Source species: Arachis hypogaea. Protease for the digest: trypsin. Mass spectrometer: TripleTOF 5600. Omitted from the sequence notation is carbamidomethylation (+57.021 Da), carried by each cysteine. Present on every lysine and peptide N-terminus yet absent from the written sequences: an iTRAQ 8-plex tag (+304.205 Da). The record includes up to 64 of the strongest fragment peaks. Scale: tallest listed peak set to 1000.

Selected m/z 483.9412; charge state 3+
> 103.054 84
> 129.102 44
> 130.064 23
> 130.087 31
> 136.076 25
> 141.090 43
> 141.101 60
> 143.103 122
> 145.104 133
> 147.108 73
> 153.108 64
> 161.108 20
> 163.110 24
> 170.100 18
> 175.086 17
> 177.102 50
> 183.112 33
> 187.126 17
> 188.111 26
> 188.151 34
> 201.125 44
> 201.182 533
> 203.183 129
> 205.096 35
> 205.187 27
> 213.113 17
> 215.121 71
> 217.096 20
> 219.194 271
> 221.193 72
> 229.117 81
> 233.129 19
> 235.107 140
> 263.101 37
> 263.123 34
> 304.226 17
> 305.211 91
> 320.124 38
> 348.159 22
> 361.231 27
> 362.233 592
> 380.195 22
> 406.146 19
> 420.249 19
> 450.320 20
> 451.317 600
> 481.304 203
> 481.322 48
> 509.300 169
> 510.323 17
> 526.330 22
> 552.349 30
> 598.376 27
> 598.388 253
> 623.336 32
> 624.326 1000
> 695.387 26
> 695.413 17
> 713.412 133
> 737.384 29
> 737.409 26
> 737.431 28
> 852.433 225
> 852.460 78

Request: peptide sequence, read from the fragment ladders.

The uncharged mass of the precursor at m/z 483.9412 (3+) is 1448.802 Da.

Reading from the C-terminal end, the y series starts at water plus a proton (19.018):
y1 451.317: +432.299 = K(+304.21)
y2 598.388: +147.071 = F
y3 713.412: +115.024 = D
Step from the last y ion to MH+: 736.40 = residues not identified by this step

Start at 1.007 (a proton) and follow the b series from the N-terminus:
b1 362.233: +361.226 = G with the terminal +304.21
b2 509.300: +147.067 = F
b3 624.326: +115.026 = D
b4 737.409: +113.083 = L/I
b5 852.433: +115.024 = D
Remaining mass between the last b ion and MH+ - H2O: 579.37 = tentatively F + K(+304.21), order unknown

Sequence matched: GFDLDFK (theoretical mass 1448.812 Da). The mass differences alone cannot distinguish L from I.

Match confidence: 99%
Matched peaks: 201.13 internal DL-CO, 229.12 internal DL, 235.11 internal FD-CO, 263.10 internal FD, 305.21 whole tag, 362.23 b1, 451.32 y1, 481.30 a2, 509.30 b2, 598.39 y2, 624.33 b3, 713.41 y3, 737.41 b4, 852.43 b5